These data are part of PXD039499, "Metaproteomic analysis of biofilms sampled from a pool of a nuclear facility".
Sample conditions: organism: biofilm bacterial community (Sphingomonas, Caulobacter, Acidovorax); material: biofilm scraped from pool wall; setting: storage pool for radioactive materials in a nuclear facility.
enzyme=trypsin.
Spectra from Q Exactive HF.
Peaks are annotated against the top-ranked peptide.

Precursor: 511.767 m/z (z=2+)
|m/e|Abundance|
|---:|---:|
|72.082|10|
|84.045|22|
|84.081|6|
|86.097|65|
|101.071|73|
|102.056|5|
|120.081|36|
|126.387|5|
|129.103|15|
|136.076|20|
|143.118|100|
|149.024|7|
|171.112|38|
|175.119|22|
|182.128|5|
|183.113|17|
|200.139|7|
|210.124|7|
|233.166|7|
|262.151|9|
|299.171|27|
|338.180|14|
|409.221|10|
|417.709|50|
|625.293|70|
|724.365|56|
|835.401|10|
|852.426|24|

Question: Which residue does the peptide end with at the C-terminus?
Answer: Residue: arginine (R).

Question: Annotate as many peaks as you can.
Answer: {"175.119": "y1 +R", "262.151": "y2 +S", "409.221": "y3 +F", "625.293": "y5 +DT", "724.365": "y6 +V", "852.426": "y7 +Q", "171.112": "b2 +GL", "299.171": "b3 +Q", "835.401": "y7-NH3", "417.709": "y7-H2O++", "143.118": "a2", "72.082": "immonium V", "84.045": "immonium Q-NH3", "86.097": "immonium L/I", "101.071": "immonium Q", "120.081": "immonium F"}

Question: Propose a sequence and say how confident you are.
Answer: GLQVDTFSR, probability 0.99

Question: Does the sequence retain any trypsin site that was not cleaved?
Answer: No site was missed.

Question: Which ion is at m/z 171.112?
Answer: The m/z 171.112 peak is b2, meaning the first 2 residues (GL), charge 1+.

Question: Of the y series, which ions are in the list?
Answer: y1, y2, y3, y5, y6 and y7.